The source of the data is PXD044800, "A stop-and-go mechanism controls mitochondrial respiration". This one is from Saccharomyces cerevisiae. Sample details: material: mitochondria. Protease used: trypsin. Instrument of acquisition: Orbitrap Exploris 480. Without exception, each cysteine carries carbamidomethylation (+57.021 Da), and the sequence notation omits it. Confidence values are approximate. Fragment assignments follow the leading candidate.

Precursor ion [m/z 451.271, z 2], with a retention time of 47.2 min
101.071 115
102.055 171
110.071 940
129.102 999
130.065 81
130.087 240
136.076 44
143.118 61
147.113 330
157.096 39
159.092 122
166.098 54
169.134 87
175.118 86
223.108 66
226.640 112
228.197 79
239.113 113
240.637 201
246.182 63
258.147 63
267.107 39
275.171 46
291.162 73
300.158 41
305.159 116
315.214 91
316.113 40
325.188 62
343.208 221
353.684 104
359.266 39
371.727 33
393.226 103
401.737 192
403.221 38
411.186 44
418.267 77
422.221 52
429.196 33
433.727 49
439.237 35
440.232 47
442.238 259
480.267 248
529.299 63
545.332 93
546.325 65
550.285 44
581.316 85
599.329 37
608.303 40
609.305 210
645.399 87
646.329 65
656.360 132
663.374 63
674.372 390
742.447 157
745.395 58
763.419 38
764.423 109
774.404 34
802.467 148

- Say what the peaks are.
  - 147.113: y1 +K
- 246.182: y2 +V
- 359.266: y3 +L
- 545.332: y5 +GE
- 674.372: y6 +E
- 802.467: y7 +K
- 401.737: y7^2+
- 656.360: b6
- 129.102: y1-H2O
- 130.087: y1-NH3
- 393.226: y7-NH3^2+
- 300.158: int. GEL
- 316.113: int. EGE
- 429.196: int. EGEL
- 102.055: immonium E

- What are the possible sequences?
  {"VKEGELVK": "99%"}

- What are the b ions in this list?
  b6.

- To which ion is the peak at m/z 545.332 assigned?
  m/z 545.332 is assigned as y5, that is, the last 5 residues (GELVK), charge 1+.

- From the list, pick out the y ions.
  y1, y2, y3, y5, y6 and y7.

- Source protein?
  ATP synthase subunit alpha, mitochondrial (ATP1, P07251), residues 119 to 126.